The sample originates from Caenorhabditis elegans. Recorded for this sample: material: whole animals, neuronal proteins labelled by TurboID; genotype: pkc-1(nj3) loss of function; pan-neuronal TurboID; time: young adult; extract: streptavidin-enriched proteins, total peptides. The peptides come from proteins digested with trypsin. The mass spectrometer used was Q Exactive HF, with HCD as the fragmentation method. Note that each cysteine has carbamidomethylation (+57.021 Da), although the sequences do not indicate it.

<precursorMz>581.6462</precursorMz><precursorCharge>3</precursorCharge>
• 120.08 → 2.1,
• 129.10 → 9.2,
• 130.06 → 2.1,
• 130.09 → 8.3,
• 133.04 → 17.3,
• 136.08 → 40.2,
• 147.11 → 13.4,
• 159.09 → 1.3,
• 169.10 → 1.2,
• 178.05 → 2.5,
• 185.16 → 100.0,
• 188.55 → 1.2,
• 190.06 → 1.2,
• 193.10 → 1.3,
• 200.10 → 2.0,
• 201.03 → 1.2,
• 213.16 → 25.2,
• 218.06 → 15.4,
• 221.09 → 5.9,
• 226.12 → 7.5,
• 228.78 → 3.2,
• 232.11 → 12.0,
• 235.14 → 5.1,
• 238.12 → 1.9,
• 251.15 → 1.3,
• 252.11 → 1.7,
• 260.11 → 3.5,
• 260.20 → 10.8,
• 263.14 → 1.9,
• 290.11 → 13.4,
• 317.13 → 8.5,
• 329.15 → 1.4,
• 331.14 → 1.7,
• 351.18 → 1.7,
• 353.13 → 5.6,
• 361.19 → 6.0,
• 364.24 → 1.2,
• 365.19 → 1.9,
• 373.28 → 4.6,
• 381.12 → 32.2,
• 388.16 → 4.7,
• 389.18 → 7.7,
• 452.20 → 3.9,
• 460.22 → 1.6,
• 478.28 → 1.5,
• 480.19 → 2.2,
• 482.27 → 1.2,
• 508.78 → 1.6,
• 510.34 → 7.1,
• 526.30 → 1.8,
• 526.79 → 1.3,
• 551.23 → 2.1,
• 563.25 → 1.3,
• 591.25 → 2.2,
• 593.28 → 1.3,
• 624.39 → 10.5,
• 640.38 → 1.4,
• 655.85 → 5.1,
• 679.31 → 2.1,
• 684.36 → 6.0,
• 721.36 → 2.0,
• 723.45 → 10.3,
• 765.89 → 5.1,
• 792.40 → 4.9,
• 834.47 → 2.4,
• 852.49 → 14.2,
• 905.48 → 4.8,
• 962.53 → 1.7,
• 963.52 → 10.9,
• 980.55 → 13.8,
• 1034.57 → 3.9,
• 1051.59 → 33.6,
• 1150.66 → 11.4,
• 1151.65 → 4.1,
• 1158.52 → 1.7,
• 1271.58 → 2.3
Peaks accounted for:
- y1, 147.11
- y2, 260.20
- y3, 373.28
- y4, 510.34
- y5, 624.39
- y6, 723.45
- y7, 852.49
- y8, 980.55
- y9, 1051.59
- y9^2, 526.30
- y10, 1150.66
- y11^2, 655.85
- y12^2, 684.36
- y13^2, 765.89
- b2, 213.16
- y1-H2O, 129.10
- y1-NH3, 130.09
- y8-NH3, 963.52
- y8-NH3^2, 482.27
- y9-NH3, 1034.57
- a2, 185.16
- internal GC-CO, 190.06
- internal YG-CO, 193.10
- internal AQ, 200.10
- internal GC, 218.06
- internal YG, 221.09
- internal CV-CO, 232.11
- internal VY-CO, 235.14
- internal HL, 251.15
- internal NH, 252.11
- internal CV, 260.11
- internal VY, 263.14
- internal GCV, 317.13
- internal AQE, 329.15
- internal CVA, 331.14
- internal VNH, 351.18
- internal HLL, 364.24
- internal NHL, 365.19
- internal YGC, 381.12
- internal GCVA, 388.16
- internal NHLL, 478.28
- internal VYGC, 480.19
- Imm-C(cam), 133.04
- Imm-Y, 136.08
Shortlist:
1) LVYGCVAQEVNHLLK - 0.99
Monoisotopic mass: 1741.9185 Da; Intensity explained: 83%; From protein: Receptor-type tyrosine-protein phosphatase-like ida-1 (ida-1, G5EGJ5); Protein's organism: Caenorhabditis elegans